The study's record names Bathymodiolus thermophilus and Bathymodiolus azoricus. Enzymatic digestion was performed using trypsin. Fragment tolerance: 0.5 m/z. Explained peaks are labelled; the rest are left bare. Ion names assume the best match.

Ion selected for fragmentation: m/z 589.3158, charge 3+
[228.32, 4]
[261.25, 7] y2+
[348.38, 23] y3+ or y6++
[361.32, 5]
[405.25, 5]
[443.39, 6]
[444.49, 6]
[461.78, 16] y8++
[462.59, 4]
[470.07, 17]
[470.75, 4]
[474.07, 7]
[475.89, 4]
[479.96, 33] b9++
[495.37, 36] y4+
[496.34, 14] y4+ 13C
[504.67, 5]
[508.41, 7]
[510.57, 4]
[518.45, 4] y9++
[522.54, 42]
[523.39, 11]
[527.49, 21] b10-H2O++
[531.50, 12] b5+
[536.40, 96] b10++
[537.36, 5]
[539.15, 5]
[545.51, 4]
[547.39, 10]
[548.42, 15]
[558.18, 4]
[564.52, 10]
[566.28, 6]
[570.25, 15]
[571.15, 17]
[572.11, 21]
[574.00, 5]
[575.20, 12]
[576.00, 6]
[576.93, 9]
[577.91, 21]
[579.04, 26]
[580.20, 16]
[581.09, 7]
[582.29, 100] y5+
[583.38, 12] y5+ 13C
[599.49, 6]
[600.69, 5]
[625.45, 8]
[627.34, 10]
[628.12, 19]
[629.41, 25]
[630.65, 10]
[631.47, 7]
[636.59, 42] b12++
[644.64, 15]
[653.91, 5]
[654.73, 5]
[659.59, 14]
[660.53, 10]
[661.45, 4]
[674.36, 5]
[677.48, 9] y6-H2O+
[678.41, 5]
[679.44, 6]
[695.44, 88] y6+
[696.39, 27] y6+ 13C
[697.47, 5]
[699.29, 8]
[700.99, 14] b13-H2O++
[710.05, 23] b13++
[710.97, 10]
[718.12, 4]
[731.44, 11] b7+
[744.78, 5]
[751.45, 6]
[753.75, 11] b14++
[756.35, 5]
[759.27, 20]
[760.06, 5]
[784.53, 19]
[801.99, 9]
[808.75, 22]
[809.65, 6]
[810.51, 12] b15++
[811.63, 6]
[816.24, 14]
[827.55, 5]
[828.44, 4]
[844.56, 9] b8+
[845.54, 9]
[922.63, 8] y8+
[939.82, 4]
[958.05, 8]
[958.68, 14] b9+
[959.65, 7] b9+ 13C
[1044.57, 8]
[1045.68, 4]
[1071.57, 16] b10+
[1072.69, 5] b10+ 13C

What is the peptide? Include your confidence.
SKSVEEALNILSFSNK (high)

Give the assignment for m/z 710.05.
The peak at m/z 710.05 is b13++: the first 13 residues (SKSVEEALNILSF), charge 2+.

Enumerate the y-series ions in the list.
y2, y4, y5, y6, y8 and y9.

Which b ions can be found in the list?
b5, b7, b8, b9, b10, b12, b13, b14 and b15.